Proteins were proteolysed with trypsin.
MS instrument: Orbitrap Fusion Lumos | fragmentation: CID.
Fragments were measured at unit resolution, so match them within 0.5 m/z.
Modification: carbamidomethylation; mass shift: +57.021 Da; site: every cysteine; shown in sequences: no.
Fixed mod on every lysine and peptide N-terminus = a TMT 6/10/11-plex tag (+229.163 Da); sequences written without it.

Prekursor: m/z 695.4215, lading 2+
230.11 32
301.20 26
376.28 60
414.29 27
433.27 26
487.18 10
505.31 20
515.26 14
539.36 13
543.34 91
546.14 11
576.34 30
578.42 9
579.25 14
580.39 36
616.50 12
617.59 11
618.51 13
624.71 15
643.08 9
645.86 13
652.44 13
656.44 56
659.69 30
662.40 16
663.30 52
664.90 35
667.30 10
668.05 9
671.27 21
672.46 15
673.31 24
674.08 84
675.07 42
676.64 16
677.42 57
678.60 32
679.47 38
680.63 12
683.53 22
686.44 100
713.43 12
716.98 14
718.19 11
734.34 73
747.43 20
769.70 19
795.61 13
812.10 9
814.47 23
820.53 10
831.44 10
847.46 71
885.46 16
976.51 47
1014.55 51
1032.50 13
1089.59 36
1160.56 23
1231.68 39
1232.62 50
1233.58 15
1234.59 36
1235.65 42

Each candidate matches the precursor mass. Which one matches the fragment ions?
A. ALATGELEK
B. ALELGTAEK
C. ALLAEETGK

Option B. Count the b and y ions that match: 11 for A, 16 for B and 8 for C.

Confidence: 99%
Assigned peaks: 301.20 b1 | 376.28 y1 | 414.29 b2 | 505.31 y2 | 515.26 a3 | 543.34 b3 | 576.34 y3 | 656.44 b4 | 677.42 y4 | 678.60 y4 isotope | 686.44 precursor-18^2+ | 713.43 b5 | 734.34 y5 | 814.47 b6 | 847.46 y6 | 885.46 b7 | 976.51 y7 | 1014.55 b8 | 1089.59 y8